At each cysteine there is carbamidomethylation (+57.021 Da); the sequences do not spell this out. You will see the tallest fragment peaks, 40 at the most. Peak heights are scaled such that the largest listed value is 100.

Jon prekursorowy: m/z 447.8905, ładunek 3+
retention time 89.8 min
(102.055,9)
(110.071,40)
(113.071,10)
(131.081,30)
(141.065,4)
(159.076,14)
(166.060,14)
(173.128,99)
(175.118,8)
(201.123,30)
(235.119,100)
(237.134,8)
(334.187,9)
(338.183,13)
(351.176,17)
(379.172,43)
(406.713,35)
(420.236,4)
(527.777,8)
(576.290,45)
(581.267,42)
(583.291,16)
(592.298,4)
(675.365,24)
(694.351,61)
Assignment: GTELEHVCAGLR
Chance of being right: 0.99
Molecular formula: C55H92N18O19S; Theoretical neutral mass: 1340.6507 Da; Backbone bonds with an ion: 6 of 11; Source protein: Aerotaxis receptor (PP_2257, Q88KN3); Measured neutral mass: 1340.650 Da; Order taken from the database: G1-T2, L4-E5, C8-L11
Peak identities:
Imm-E	102.055
Imm-H	110.071
a2+	131.081
b2-H2O+	141.065
b2+	159.076
y1+	175.118
y6++	338.183
y7++	406.713
y9++	527.777
y5+	576.290
y10-H2O++	583.291
y10++	592.298
y6+	675.365

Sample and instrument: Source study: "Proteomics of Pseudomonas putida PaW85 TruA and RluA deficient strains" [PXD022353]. This one is from Pseudomonas putida KT2440. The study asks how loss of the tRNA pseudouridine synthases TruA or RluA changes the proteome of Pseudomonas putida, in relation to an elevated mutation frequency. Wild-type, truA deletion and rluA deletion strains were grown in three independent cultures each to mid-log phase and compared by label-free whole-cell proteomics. Sample conditions: strain: PaW85 (KT2440 isogenic); material: whole cells; genotype: rluA deletion; medium: M9 glucose + casamino acids; time: mid-log phase. The protein sample was treated with trypsin for digestion. Instrument = LTQ Orbitrap XL.